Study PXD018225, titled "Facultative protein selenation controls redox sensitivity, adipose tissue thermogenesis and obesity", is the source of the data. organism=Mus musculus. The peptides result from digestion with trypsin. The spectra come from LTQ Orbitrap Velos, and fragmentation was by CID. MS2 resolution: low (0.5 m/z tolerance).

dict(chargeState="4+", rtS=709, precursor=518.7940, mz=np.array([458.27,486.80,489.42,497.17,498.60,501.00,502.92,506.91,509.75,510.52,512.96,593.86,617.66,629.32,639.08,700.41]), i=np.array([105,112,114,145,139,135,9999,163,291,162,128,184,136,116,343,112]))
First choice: [+229.1629]-RM[+15.9949]GPGAASGGERPNLK[+229.1629] 90%
Modified residues: a TMT 6/10/11-plex tag on the N-terminus, oxidation on M2 and a TMT 6/10/11-plex tag on K16
Theoretical neutral mass: 2071.1362 Da
Precursor mass error: +5.1 ppm
Cleavages seen: 0 of 15
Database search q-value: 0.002
Taxon: Mus musculus
Precursor neutral mass: 2071.147 Da
What each peak is: -